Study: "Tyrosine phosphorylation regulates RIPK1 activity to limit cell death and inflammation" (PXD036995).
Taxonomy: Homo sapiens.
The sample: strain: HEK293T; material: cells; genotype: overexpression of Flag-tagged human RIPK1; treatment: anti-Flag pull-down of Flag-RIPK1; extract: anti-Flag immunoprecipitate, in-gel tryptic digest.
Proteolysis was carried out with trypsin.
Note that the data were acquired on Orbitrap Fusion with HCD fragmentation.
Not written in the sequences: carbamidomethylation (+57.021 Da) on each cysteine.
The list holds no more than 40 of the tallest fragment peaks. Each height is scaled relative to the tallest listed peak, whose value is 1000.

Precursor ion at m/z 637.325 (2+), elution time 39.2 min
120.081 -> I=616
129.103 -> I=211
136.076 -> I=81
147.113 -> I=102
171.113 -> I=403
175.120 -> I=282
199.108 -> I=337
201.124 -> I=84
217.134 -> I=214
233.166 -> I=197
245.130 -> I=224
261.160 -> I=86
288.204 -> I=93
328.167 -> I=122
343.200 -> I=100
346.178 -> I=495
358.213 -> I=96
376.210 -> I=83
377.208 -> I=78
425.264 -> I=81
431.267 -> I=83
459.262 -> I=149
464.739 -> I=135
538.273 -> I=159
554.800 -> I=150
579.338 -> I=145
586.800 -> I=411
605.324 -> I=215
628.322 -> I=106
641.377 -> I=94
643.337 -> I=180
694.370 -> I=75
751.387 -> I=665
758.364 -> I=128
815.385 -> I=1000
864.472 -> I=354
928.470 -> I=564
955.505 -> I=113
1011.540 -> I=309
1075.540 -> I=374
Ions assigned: y7 815.385 | y7-CH4SO 751.387 | F immonium 120.081 | y8 928.470 | b3 346.178 | y10^2+ 586.800 | a2 171.113 | y9 1075.540 | y8-CH4SO 864.472 | b2 199.108 | y9-CH4SO 1011.540 | y1 175.120 | int PF 245.130 | parent-CH4SO^2+ 605.324 | int PF-CO 217.134 | int FL-CO 233.166 | y5 643.337 | y9^2+ 538.273 | y10-CH4SO^2+ 554.800 | b4 459.262 | y5-CH4SO 579.338 | y8^2+ 464.739 | y6 758.364 | b3-H2O 328.167 | parent-H2O^2+ 628.322 | int PFL 358.213 | y2 288.204 | int FL 261.160 | a4 431.267 | y3 425.264 | y6-CH4SO 694.370
Likeliest peptide: TPFLGDM[Oxidation]AHIR, probability 99%
Chemical formula: C56H88N16O16S
Theoretical neutral mass: 1272.6285 Da
Protein: 5'-nucleotidase domain-containing protein 2 (NT5DC2, Q9H857)
Location: 510-520
Neutral mass: 1272.635 Da